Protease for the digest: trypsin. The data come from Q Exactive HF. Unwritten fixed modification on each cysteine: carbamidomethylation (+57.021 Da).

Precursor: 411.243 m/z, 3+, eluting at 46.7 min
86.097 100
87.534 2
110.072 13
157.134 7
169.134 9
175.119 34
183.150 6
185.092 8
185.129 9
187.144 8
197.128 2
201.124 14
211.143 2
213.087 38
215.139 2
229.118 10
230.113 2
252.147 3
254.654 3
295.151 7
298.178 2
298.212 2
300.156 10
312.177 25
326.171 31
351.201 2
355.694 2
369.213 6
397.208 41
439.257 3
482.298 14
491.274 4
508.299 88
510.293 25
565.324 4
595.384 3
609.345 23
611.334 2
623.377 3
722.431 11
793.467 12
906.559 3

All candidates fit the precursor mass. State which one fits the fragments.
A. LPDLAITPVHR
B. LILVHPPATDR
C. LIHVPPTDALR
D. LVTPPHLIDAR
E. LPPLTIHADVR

Candidate A.

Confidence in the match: high, 99%
Peak labels:
175.119	y1
312.177	y2
508.299	y4
254.654	y4^2
609.345	y5
722.431	y6
793.467	y7
906.559	y8
211.143	b2
326.171	b3
439.257	b4
510.293	b5
623.377	b6
295.151	y2-NH3
491.274	y4-NH3
183.150	a2
298.178	a3
482.298	a5
595.384	a6
157.134	internal-LA-CO
169.134	internal-PV-CO
185.092	internal-PD-CO
185.129	internal-LA
187.144	internal-IT-CO
197.128	internal-PV
201.124	internal-DL-CO
213.087	internal-PD
215.139	internal-IT
229.118	internal-DL
298.212	internal-LAI
300.156	internal-DLA
397.208	internal-PDLA
86.097	immonium L/I
110.072	immonium H